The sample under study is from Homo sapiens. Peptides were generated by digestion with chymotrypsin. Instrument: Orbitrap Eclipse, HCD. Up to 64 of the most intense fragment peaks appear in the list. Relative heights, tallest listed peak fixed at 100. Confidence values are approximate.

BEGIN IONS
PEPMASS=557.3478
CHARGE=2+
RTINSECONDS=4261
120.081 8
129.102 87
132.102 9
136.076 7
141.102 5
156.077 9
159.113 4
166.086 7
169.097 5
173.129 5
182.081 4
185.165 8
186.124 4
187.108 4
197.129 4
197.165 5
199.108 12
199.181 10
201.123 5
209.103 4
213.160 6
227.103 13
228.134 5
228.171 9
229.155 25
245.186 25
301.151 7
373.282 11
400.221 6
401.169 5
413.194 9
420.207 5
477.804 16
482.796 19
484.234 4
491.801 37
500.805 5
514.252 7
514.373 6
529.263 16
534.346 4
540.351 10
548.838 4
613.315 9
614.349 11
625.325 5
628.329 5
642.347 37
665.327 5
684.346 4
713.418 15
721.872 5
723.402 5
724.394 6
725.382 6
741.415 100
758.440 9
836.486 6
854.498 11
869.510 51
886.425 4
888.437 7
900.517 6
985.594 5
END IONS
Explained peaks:
132.102	y1 +L
245.186	y2 +I
373.282	y3 +K
985.594	y9
186.124	b2 +KG
301.151	b3 +D
400.221	b4 +V
529.263	b5 +E
642.347	b6 +I
741.415	b7 +V
869.510	b8 +K
491.801	b9 2+ +I
169.097	b2-NH3
625.325	b6-NH3
723.402	b7-H2O
724.394	b7-NH3
482.796	b9-H2O 2+
614.349	a6
713.418	a7
548.838	parent-NH3 2+
185.165	internal IV-CO
213.160	internal IV
228.171	internal VK
401.169	internal GDVE
Plausible peptides:
1) KGDVEIVKIL [99%]
Modifications: none
Formula: C51H92N12O15
Theoretical neutral mass: 1112.6805 Da
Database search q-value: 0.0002
Protein match: Ankyrin repeat and sterile alpha motif domain-containing protein 1B (ANKS1B, Q7Z6G8)
Species: Homo sapiens